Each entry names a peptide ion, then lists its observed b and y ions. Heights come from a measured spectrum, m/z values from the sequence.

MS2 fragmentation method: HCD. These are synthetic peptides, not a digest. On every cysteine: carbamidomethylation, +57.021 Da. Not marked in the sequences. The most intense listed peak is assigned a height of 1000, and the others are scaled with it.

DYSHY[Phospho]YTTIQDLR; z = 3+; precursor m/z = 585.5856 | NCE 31
[
1111.377 Th / 50 [b8]
1010.329 Th / 60 [b7]
909.281 Th / 140 [b6]
746.218 Th / 170 [b5]
745.420 Th / 290 [y6]
644.373 Th / 370 [y5]
531.289 Th / 1000 [y4]
403.230 Th / 310 [y3]
288.203 Th / 820 [y2]
279.098 Th / 60 [b2]
175.119 Th / 190 [y1]
]

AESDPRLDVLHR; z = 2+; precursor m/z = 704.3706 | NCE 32
[
1233.622 Th / 20 [b11]
884.411 Th / 30 [b8]
752.441 Th / 10 [y6]
604.331 Th / 30 [y10++]
524.330 Th / 60 [y4]
503.301 Th / 1000 [y8++]
175.119 Th / 70 [y1]
]

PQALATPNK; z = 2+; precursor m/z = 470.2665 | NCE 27
[
842.473 Th / 270 [y8]
793.420 Th / 30 [b8]
714.414 Th / 1000 [y7]
679.377 Th / 20 [b7]
643.377 Th / 230 [y6]
582.325 Th / 100 [b6]
530.293 Th / 160 [y5]
481.277 Th / 70 [b5]
459.256 Th / 120 [y4]
421.740 Th / 40 [y8++]
410.240 Th / 100 [b4]
358.208 Th / 400 [y3]
297.156 Th / 260 [b3]
261.156 Th / 50 [y2]
226.119 Th / 630 [b2]
147.113 Th / 80 [y1]
]

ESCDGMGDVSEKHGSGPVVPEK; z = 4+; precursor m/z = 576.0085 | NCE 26
[
1006.532 Th / 20 [y10]
962.957 Th / 10 [y19++]
905.444 Th / 30 [y18++]
876.933 Th / 30 [y17++]
869.473 Th / 40 [y9]
852.250 Th / 40 [b8]
811.413 Th / 320 [y16++]
782.902 Th / 60 [y15++]
725.388 Th / 90 [y14++]
724.661 Th / 70 [y21+++]
695.651 Th / 390 [y20+++]
680.201 Th / 10 [b6]
675.854 Th / 350 [y13++]
668.398 Th / 30 [y6]
642.307 Th / 1000 [y19+++]
632.338 Th / 50 [y12++]
603.965 Th / 760 [y18+++]
584.958 Th / 210 [y17+++]
571.345 Th / 20 [y5]
567.817 Th / 50 [y11++]
549.161 Th / 40 [b5]
541.278 Th / 470 [y16+++]
503.769 Th / 30 [y10++]
483.928 Th / 130 [y14+++]
472.277 Th / 60 [y4]
450.905 Th / 40 [y13+++]
373.208 Th / 370 [y3]
363.213 Th / 20 [y7++]
334.703 Th / 40 [y6++]
276.155 Th / 10 [y2]
236.642 Th / 10 [y4++]
217.082 Th / 40 [b2]
187.108 Th / 40 [y3++]
147.113 Th / 50 [y1]
]

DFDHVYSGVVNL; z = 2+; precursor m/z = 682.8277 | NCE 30
[
1233.553 Th / 40 [b11]
1119.510 Th / 330 [b10]
1020.442 Th / 1000 [b9]
921.374 Th / 530 [b8]
864.352 Th / 120 [b7]
777.320 Th / 230 [b6]
614.257 Th / 480 [b5]
515.188 Th / 220 [b4]
510.725 Th / 60 [b9++]
345.213 Th / 120 [y3]
246.145 Th / 630 [y2]
132.102 Th / 70 [y1]
]

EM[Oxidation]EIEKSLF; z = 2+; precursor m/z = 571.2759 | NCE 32
[
865.467 Th / 220 [y7]
863.382 Th / 150 [b7]
736.424 Th / 130 [y6]
623.340 Th / 370 [y5]
519.212 Th / 60 [b4]
494.297 Th / 310 [y4]
406.128 Th / 80 [b3]
279.170 Th / 100 [y2]
277.085 Th / 180 [b2]
166.086 Th / 1000 [y1]
]

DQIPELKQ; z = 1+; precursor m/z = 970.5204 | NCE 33
[
855.493 Th / 20 [y7]
727.435 Th / 70 [y6]
696.356 Th / 60 [b6]
614.351 Th / 1000 [y5]
583.272 Th / 90 [b5]
517.298 Th / 30 [y4]
454.230 Th / 20 [b4]
388.255 Th / 280 [y3]
357.177 Th / 270 [b3]
275.171 Th / 420 [y2]
244.093 Th / 940 [b2]
147.076 Th / 70 [y1]
]

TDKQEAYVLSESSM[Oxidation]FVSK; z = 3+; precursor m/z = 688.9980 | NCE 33
[
1130.540 Th / 313 [y10]
1048.531 Th / 141 [b9]
1017.456 Th / 950 [y9]
935.447 Th / 869 [b8]
930.424 Th / 344 [y8]
836.378 Th / 1000 [b7]
801.381 Th / 818 [y7]
714.349 Th / 364 [y6]
673.315 Th / 556 [b6]
627.317 Th / 81 [y5]
602.278 Th / 172 [b5]
480.282 Th / 232 [y4]
473.235 Th / 151 [b4]
468.227 Th / 71 [b8++]
418.693 Th / 182 [b7++]
337.161 Th / 71 [b6++]
333.213 Th / 212 [y3]
234.145 Th / 465 [y2]
217.082 Th / 222 [b2]
147.113 Th / 263 [y1]
]